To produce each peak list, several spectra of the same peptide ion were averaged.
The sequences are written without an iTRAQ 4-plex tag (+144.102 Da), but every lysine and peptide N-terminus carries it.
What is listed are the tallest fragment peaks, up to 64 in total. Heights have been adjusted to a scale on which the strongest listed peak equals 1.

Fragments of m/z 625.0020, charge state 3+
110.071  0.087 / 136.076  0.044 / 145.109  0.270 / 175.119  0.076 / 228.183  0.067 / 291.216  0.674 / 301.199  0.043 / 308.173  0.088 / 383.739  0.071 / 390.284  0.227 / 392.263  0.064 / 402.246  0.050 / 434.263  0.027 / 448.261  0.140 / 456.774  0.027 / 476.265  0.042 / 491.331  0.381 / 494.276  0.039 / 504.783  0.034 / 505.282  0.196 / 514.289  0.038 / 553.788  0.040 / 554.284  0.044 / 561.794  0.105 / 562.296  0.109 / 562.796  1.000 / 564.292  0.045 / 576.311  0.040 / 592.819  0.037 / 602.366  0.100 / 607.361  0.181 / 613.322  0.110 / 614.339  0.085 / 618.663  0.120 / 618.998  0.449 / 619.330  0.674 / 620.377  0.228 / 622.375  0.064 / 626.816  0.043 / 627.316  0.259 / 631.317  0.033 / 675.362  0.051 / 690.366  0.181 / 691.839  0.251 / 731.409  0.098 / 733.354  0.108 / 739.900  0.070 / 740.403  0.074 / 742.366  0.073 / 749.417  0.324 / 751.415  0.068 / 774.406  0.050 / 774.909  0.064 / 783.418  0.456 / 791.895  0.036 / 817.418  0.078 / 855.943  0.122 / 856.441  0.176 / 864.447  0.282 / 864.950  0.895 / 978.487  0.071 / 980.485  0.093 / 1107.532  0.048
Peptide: YSVKENDEETVK
Probability: 0.99
Calculated monoisotopic mass: 1871.9842 Da; Backbone bonds with an ion: 11 of 11
Fragment assignments: 136.076 imm Y, 145.109 whole tag, 291.216 y1, 308.173 b1, 383.739 b4(2+), 390.284 y2, 402.246 internal KE, 448.261 b5(2+), 476.265 b3-H2O, 491.331 y3, 494.276 b3, 505.282 b6(2+), 553.788 b7-H2O(2+), 554.284 b7-H2O(2+) 13C, 562.796 b7(2+), 602.366 y4-H2O, 618.998 prec-H2O(3+), 619.330 prec-NH3(3+), 620.377 y4, 627.316 b8(2+), 631.317 internal KEND, 690.366 y9(2+), 691.839 b9(2+), 731.409 y5-H2O, 733.354 b10-H2O(2+), 739.900 y10(2+), 740.403 y10(2+) 13C, 742.366 b10(2+), 749.417 y5, 774.406 y11-H2O(2+), 774.909 y11-NH3(2+), 783.418 y11(2+), 791.895 b11(2+), 864.447 y6, 978.487 y7, 1107.532 y8

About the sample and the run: Sampled organism(s): Plasmodium falciparum. The peptide ions were fragmented by HCD.